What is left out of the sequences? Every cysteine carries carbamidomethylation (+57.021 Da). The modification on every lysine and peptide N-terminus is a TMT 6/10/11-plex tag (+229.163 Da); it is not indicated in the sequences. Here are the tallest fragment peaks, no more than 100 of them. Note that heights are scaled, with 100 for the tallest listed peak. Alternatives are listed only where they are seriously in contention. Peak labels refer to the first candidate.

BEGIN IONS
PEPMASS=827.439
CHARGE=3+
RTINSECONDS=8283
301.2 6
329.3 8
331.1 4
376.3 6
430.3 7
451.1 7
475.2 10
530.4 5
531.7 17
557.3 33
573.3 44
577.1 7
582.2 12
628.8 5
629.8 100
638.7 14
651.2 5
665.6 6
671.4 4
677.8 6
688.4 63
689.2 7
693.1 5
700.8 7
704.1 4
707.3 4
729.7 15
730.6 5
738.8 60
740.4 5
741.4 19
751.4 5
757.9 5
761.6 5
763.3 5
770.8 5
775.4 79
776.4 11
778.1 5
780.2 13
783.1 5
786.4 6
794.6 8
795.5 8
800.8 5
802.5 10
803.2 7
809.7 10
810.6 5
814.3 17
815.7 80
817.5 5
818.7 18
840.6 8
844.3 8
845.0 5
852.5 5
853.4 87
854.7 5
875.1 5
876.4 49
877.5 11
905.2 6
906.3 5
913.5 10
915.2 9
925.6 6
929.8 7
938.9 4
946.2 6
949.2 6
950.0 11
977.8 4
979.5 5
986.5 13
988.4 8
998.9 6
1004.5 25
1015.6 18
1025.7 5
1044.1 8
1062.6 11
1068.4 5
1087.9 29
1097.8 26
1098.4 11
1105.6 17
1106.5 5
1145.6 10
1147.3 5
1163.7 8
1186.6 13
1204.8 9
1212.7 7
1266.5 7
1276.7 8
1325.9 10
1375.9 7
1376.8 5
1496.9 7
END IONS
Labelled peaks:
- b1, 301.2
- b2, 430.3
- y3, 451.1
- b7++, 475.2
- b8++, 531.7
- b9++, 582.2
- b10-H2O++, 629.8
- b10++, 638.7
- b11++, 688.4
- b12++, 738.8
- y6, 775.4
- y6 13C, 776.4
- b6, 786.4
- b14++, 853.4
- y7, 876.4
- y7 13C, 877.5
- b16-H2O++, 950.0
- y8-H2O, 986.5
- y8, 1004.5
- b17++, 1015.6
- b8, 1062.6
- y9, 1105.6
- y9 13C, 1106.5
- b9-H2O, 1145.6
- b9, 1163.7
- y10, 1204.8
- b10, 1276.7
- b11, 1375.9
- b11 13C, 1376.8
Sequence: AEGGNQYLTIVTQTPNLFER, 99%
Modifications: only the fixed ones
Elemental formula: C107[13C]4H175N28[15N]O35
Monoisotopic mass: 2479.2910 Da
Explained intensity: 50%
From protein: LOG family protein YvdD (PAPYR_5290, A0ABQ8UK35)
Residues the ladder does not order: G3-Q6, P15-L17, F18-R20

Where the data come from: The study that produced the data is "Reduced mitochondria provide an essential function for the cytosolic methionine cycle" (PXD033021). The sample was prepared from Paratrimastix pyriformis. The study maps the subcellular proteome of the free-living anaerobic flagellate Paratrimastix pyriformis, which has reduced mitochondria, using LOPIT. Differential centrifugation fractions were TMT-labelled, pooled into one multiplex and split into high-pH reversed-phase fractions, to assign proteins to organelles including those of one-carbon folate metabolism. Sample conditions: material: cells; tmt channels: differential centrifugation subcellular fractions (LOPIT). The protein sample was treated with trypsin for digestion. Acquisition details: instrument Orbitrap Fusion, fragmentation CID. Fragment tolerance: 0.5 m/z.